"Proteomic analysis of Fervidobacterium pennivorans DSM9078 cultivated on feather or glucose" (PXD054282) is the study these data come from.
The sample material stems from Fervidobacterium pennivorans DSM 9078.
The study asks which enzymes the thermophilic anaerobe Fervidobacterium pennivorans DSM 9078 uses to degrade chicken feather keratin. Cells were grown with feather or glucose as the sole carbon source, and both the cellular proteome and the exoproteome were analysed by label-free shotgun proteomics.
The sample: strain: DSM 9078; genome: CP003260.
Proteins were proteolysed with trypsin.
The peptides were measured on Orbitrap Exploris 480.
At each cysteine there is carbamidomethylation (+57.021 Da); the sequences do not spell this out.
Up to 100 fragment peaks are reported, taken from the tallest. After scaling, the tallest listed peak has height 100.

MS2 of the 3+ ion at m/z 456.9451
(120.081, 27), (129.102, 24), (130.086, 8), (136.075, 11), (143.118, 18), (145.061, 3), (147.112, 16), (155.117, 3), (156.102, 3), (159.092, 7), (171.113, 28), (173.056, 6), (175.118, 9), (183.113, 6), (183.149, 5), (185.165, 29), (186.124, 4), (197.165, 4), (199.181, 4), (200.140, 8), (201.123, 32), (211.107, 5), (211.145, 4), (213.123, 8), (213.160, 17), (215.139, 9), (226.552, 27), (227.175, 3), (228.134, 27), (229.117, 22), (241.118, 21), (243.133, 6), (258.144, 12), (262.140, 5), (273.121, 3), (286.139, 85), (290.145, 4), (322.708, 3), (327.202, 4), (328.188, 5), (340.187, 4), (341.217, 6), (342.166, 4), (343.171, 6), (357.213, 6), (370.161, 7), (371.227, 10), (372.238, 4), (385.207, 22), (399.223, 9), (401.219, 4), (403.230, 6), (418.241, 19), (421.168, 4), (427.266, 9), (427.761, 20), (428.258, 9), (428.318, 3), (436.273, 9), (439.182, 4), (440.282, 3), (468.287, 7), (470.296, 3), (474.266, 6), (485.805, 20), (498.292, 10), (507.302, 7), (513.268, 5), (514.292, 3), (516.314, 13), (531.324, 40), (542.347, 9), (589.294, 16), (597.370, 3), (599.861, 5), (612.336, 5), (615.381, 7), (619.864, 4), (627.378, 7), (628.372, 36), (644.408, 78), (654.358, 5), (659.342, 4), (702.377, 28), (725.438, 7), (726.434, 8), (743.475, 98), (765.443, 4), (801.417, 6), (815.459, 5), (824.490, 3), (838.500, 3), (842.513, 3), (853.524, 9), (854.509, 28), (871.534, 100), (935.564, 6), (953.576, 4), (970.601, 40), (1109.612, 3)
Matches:
  LGDIVQVLIRDK	confident, 99%
Mods: none; Elemental formula: C61H109N17O18; Precursor mass error: -0.1 ppm; Matched intensity: 72%
Ions assigned: y1-H2O (129.102) | y1-NH3 (130.086) | a2 (143.118) | int(GD-CO) (145.061) | y1 (147.112) | b2 (171.113) | int(GD) (173.056) | int(IV-CO) (185.165) | int(LI-CO) (199.181) | int(VQ-CO) (200.140) | int(DI-CO) (201.123) | int(IV) (213.160) | int(LI) (227.175) | int(VQ) (228.134) | int(DI) (229.117) | a3 (258.144) | y2 (262.140) | b3 (286.139) | y5^2 (322.708) | int(VQV) (327.202) | int(DIV) (328.188) | int(IVQ) (341.217) | a4 (371.227) | y6^2 (372.238) | int(GDIV) (385.207) | b4 (399.223) | y3 (418.241) | y7-H2O^2 (427.266) | y7-NH3^2 (427.761) | y7^2 (436.273) | a5 (470.296) | y8^2 (485.805) | b5 (498.292) | y4 (531.324) | y9^2 (542.347) | y10^2 (599.861) | y11-NH3^2 (619.864) | y5-NH3 (627.378) | y11^2 (628.372) | y5 (644.408) | y6 (743.475) | b8 (838.500) | y7-H2O (853.524) | y7-NH3 (854.509) | y7 (871.534) | y8-NH3 (953.576) | y8 (970.601)